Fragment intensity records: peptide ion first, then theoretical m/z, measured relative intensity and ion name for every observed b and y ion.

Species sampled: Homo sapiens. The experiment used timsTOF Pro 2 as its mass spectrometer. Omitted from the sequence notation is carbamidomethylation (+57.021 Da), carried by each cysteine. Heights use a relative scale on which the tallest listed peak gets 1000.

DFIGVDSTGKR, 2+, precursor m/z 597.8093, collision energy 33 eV
263.103:218 = b2
303.214:168 = y2
360.235:295 = y3
376.187:282 = b3
433.208:264 = b4
532.277:191 = b5
548.315:396 = y5
663.342:477 = y6
762.410:118 = y7
819.432:1000 = y8
835.383:109 = b8
932.516:155 = y9

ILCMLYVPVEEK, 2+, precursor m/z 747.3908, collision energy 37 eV
387.206:670 = b3
405.198:604 = y3
504.266:538 = y4
518.247:519 = b4
601.319:698 = y5
700.388:1000 = y6
863.451:943 = y7
976.535:198 = y8
1107.575:321 = y9
1267.606:453 = y10
1380.690:547 = y11

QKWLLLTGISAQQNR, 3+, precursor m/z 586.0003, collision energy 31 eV
289.162:312 = y2
417.220:229 = y3
443.240:391 = b3
545.279:1000 = y4
556.324:57 = b4
606.361:68 = b11 2+
616.316:198 = y5
657.380:469 = y12 2+
669.408:260 = b5
670.390:141 = b12 2+
703.348:740 = y6
782.492:57 = b6
816.432:562 = y7
873.454:255 = y8
940.561:219 = b8
974.501:167 = y9
1087.585:120 = y10

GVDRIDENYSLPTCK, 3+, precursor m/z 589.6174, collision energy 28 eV
307.143:611 = y2
505.244:167 = y4
656.336:1000 = b6
705.360:472 = y6
868.423:139 = y7

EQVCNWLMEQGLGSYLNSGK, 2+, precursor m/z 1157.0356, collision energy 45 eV
258.108:239 = b2
357.177:652 = b3
405.209:337 = y4
517.208:130 = b4
518.293:565 = y5
631.250:413 = b5
681.357:609 = y6
768.389:120 = y7
817.330:293 = b6
825.410:1000 = y8
930.414:435 = b7
938.494:109 = y9
995.516:348 = y10
1061.454:109 = b8
1123.574:576 = y11
1252.617:402 = y12
1318.555:293 = b10
1383.657:217 = y13

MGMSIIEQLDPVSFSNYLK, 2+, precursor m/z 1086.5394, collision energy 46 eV
320.110:375 = b3
407.142:139 = b4
423.260:319 = y3
520.226:403 = b5
537.303:444 = y4
624.335:1000 = y5
633.310:333 = b6
771.404:542 = y6
858.436:514 = y7
890.411:694 = b8
1003.495:181 = b9
1054.557:333 = y9
1118.522:611 = b10
1169.584:764 = y10
1282.668:569 = y11
1314.643:139 = b12
1410.726:139 = y12
1539.769:139 = y13
1652.853:583 = y14

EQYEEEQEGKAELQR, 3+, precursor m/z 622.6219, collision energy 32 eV
416.262:510 = y3
421.172:280 = b3
465.754:1000 = y8 2+
529.783:400 = y9 2+
594.304:990 = y10 2+
658.826:230 = y11 2+
723.347:870 = y12 2+
801.458:460 = y7
804.879:540 = y13 2+
808.300:100 = b6
930.500:110 = y8
1187.601:140 = y10
1316.644:410 = y11

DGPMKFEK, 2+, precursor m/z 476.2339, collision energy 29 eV
401.149:691 = b4
423.224:382 = y3
529.244:147 = b5
551.319:765 = y4
682.359:971 = y5
779.412:1000 = y6
805.355:897 = b7

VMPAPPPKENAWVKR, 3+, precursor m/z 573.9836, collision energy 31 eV
330.203:413 = y5 2+
451.746:72 = y7 2+
564.320:667 = y9 2+
588.362:362 = y4
612.846:855 = y10 2+
659.399:290 = y5
661.372:1000 = y11 2+
696.891:275 = y12 2+
745.417:609 = y13 2+
773.442:188 = y6
902.484:261 = y7
1030.579:196 = y8
1127.632:196 = y9
1224.685:471 = y10
1321.738:232 = y11